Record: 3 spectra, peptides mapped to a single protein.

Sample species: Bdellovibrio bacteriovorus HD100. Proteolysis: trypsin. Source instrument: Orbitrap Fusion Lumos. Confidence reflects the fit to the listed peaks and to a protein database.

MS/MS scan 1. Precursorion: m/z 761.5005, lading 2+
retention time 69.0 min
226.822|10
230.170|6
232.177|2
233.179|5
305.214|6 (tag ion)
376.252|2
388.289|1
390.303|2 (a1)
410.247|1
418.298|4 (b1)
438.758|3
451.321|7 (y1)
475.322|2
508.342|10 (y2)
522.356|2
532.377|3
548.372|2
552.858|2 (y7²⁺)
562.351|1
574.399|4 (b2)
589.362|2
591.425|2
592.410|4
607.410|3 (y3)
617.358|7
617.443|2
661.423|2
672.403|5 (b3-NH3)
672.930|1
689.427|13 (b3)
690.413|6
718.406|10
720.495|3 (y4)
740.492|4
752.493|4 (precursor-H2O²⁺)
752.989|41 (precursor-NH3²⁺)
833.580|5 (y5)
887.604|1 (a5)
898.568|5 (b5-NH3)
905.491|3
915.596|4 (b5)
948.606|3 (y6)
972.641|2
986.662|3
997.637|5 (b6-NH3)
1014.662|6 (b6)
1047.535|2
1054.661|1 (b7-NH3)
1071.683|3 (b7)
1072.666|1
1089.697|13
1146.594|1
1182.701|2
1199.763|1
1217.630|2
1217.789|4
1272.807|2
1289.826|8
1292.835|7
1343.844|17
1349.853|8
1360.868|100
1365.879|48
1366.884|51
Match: (tmtpro)-LRDILVGK(tmtpro) (confidence 0.99)

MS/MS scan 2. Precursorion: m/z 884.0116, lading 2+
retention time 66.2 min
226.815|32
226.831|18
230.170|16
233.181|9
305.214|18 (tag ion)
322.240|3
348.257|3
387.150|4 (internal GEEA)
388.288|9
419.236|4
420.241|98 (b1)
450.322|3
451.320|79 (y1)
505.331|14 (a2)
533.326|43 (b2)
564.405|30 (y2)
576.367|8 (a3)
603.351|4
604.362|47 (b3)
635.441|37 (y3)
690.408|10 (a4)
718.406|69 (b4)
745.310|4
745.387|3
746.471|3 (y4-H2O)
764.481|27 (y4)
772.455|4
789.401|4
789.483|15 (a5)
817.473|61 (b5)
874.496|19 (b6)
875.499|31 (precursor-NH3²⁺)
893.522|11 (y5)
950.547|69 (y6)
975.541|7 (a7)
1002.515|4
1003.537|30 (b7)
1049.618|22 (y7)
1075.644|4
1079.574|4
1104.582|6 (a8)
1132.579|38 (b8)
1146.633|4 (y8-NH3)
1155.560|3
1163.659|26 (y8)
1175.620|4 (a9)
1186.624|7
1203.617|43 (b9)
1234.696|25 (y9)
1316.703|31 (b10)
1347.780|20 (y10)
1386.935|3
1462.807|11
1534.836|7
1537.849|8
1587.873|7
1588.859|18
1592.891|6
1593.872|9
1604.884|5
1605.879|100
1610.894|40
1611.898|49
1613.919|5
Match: (tmtpro)-DIANVGEEALK(tmtpro) (confidence 0.99)

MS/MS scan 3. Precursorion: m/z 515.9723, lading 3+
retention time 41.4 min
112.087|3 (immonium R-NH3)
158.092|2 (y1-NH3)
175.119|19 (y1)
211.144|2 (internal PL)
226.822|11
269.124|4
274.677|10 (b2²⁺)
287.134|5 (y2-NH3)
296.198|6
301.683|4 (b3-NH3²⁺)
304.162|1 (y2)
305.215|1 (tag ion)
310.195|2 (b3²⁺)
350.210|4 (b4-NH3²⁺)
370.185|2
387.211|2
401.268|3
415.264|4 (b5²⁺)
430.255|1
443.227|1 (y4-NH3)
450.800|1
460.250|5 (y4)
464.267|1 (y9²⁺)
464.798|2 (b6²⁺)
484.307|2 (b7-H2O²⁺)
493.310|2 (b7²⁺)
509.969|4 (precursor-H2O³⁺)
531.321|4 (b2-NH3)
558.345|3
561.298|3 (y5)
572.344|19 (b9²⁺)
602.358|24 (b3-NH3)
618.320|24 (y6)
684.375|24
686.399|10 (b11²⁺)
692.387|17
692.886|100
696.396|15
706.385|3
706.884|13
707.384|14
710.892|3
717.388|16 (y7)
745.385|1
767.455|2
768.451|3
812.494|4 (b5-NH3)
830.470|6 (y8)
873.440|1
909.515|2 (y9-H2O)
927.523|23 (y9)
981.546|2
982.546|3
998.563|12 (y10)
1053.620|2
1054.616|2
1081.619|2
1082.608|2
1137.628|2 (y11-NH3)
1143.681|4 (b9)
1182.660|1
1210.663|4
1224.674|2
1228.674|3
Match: (tmtpro)-SRAPLVGTGVER (confidence 0.99)

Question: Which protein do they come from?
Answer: DNA-directed RNA polymerase subunit beta (rpoB, Q6MJ09).

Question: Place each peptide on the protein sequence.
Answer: SRAPLVGTGVER (718-729), DIANVGEEALK (875-885), LRDILVGK (997-1004).

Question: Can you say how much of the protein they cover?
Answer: 2%, that is 31 of 1412 residues.